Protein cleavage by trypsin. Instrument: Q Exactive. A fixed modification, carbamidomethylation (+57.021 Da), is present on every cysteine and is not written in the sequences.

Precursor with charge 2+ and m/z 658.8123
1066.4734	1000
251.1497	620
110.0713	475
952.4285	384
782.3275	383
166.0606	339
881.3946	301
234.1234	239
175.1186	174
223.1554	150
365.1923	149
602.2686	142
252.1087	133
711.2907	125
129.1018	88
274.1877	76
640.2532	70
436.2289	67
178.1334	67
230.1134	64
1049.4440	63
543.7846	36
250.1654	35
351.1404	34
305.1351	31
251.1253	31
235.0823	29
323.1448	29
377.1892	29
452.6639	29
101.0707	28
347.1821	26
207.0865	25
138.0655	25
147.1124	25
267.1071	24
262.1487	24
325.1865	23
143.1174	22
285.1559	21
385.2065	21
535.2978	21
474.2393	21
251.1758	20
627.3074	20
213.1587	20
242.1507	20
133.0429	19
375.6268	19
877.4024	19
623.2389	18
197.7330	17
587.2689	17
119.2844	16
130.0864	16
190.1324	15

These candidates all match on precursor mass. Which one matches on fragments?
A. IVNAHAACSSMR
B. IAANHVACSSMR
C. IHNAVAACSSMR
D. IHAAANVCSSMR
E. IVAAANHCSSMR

Selected: C, IHNAVAACSSMR. b and y ions matched: 7 for A, 4 for B, 12 for C, 5 for D and 4 for E.

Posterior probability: 0.99
Peaks accounted for: 110.07 [H immonium], 133.04 [C(cam) immonium], 175.12 [y1], 223.16 [a2], 242.15 [int(AVA)], 251.15 [b2], 252.11 [int(HN)], 285.16 [int(NAV)], 323.14 [int(HNA)], 347.18 [b3-H2O], 365.19 [b3], 436.23 [b4], 535.30 [b5], 602.27 [y11^2], 640.25 [y5], 711.29 [y6], 782.33 [y7], 881.39 [y8], 952.43 [y9], 1049.44 [y10-NH3], 1066.47 [y10]